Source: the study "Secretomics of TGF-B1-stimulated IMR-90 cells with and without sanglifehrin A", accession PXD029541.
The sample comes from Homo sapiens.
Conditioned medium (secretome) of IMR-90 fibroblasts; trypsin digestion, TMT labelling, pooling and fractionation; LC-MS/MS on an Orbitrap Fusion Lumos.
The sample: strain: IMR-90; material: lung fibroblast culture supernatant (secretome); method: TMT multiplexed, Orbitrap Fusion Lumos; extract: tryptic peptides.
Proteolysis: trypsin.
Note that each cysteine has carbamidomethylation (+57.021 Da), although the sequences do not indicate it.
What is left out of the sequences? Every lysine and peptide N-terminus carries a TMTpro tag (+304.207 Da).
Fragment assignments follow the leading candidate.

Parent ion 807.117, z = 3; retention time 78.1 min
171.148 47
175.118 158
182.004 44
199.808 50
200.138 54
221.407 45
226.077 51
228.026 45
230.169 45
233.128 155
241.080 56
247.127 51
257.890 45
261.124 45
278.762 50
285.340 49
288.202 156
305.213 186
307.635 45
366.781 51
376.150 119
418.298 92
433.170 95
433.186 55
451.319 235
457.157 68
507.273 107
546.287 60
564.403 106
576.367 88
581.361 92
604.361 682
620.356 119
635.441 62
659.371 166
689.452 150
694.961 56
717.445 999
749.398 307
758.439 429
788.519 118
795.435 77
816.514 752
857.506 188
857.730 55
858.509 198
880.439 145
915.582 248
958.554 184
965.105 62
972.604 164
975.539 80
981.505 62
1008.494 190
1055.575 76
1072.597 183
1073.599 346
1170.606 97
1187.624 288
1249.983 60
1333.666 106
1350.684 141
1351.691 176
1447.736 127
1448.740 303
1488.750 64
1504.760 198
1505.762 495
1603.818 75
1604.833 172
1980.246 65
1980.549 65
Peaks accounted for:
  175.118 y(1)
  288.202 y(2)
  546.287 y(4)
  659.371 y(5)
  758.439 y(6)
  857.506 y(7)
  958.554 y(8)
  1072.597 y(9)
  1187.624 y(10)
  1350.684 y(11)
  1447.736 y(12)
  1504.760 y(13)
  1603.818 y(14)
  418.298 b(1)
  604.361 b(3)
  717.445 b(4)
  816.514 b(5)
  915.582 b(6)
  972.604 b(7)
  1055.575 y(9)-NH3
  1170.606 y(10)-NH3
  1333.666 y(11)-NH3
  576.367 a(3)
  689.452 a(4)
  788.519 a(5)
  233.128 internal PY-CO
  261.124 internal PY
  376.150 internal PYD
  433.170 internal GPYD
  305.213 tag ion
  858.509 y(7) isotope
  1351.691 y(11) isotope
Plausible peptides:
1. LGELVVGPYDNTVVLEELR | 99%
Modified residues: only the fixed ones; Formula: C103[13C]7H180N24[15N]2O34; Theoretical neutral mass: 2418.3331 Da; Intensity explained: 62%; Cleavages seen: 16 of 18; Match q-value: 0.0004; Protein's organism: Homo sapiens; Precursor neutral mass: 2418.329 Da; Order not fixed by the main ion series: G2-E3